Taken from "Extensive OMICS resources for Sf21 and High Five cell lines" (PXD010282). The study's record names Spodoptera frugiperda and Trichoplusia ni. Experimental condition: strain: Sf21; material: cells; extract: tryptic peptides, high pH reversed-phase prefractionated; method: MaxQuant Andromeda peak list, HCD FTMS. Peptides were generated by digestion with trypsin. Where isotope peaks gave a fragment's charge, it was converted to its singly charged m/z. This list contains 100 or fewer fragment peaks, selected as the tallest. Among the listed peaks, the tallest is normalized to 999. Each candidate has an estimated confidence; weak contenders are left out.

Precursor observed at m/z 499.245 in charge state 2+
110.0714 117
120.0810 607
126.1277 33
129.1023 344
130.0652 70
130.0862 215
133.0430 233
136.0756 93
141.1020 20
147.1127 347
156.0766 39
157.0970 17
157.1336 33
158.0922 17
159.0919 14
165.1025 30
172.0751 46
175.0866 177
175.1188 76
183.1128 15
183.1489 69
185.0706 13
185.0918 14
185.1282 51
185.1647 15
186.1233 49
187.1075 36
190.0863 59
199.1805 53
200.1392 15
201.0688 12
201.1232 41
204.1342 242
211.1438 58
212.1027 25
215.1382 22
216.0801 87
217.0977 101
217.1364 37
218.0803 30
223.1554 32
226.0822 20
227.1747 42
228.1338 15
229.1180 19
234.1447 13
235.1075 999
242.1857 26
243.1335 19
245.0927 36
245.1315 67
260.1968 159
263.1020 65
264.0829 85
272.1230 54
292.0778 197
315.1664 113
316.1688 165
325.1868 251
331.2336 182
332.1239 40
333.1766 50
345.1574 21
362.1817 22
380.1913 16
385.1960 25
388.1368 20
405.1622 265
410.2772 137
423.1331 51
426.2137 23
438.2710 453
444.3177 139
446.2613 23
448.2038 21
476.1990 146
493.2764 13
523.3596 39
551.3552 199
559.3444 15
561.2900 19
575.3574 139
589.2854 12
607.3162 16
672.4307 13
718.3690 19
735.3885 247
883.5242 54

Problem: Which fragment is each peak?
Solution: 147.11 is y1 +K | 260.20 is y2 +L | 331.23 is y3 +A | 444.32 is y4 +L | 575.36 is y5 +M | 735.39 is y6 +C[+57.0215] | 263.10 is b2 +DF | 423.13 is b3 +C[+57.0215] | 129.10 is y1-H2O | 130.09 is y1-NH3 | 242.19 is y2-H2O | 718.37 is y6-NH3 | 245.09 is b2-H2O | 235.11 is a2 | 316.17 is int. MLA | 405.16 is int. C[+57.0215]ML | 476.20 is int. C[+57.0215]MLA | 120.08 is Imm-F | 133.04 is Imm-C(cam)

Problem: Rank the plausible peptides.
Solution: DFC[+57.0215]MLALK, near certain

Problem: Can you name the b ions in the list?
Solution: b2 and b3.

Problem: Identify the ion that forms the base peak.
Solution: At m/z 235.1075: a2, corresponding to the first 2 residues (DF), charge 1+, minus CO.

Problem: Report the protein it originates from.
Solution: Anaphase-promoting complex subunit 5 (LOC118272985, A0A2H1VHZ5, Spodoptera frugiperda), residues 59 to 66 (not unique: other genes encoding it, 3).

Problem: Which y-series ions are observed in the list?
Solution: y1, y2, y3, y4, y5 and y6.